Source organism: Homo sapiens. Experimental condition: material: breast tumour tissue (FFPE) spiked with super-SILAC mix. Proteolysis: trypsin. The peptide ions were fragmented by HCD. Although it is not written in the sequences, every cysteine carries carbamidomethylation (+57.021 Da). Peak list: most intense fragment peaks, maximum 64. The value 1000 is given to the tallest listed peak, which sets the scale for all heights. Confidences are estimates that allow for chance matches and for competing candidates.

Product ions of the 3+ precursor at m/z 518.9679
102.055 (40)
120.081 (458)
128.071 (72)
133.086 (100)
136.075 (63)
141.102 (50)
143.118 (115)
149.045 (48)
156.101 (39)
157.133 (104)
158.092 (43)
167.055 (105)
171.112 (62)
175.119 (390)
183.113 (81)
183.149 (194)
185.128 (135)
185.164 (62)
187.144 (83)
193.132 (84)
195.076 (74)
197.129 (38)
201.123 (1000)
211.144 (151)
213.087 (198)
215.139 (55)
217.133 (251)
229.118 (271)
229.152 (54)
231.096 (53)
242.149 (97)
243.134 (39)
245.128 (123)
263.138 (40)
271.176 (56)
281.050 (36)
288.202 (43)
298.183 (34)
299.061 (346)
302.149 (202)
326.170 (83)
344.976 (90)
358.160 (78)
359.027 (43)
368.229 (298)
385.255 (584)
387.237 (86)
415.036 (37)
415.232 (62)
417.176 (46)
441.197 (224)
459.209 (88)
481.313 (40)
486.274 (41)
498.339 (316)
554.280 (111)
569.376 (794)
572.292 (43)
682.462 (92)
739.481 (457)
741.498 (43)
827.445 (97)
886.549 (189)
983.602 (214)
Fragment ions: {"175.119": "y1", "288.202": "y2", "385.255": "y3", "193.132": "y3(2+)", "498.339": "y4", "569.376": "y5", "682.462": "y6", "739.481": "y7", "886.549": "y8", "983.602": "y9", "229.118": "b2", "358.160": "b3", "459.209": "b4", "572.292": "b5", "158.092": "y1-NH3", "271.176": "y2-NH3", "368.229": "y3-NH3", "481.313": "y4-NH3", "441.197": "b4-H2O", "554.280": "b5-H2O", "201.123": "a2", "143.118": "internal-GI-CO", "157.133": "internal-IA-CO", "171.112": "internal-GI", "183.149": "internal-LP-CO", "185.128": "internal-IA", "187.144": "internal-TL-CO", "197.129": "internal-TL-H2O", "211.144": "internal-LP", "213.087": "internal-ET-H2O", "215.139": "internal-TL", "217.133": "internal-PF-CO", "231.096": "internal-ET", "242.149": "internal-GIA", "243.134": "internal-LE", "245.128": "internal-PF", "302.149": "internal-PFG", "415.232": "internal-LPFG", "486.274": "internal-PFGIA", "102.055": "imm(E)", "120.081": "imm(F)"}
Call: DLETLPFGIALPIR, 0.99
Modified residues: none
Calculated mass: 1553.8817 Da
Precursor mass error: +0.1 ppm
Cleavages seen: 12 of 13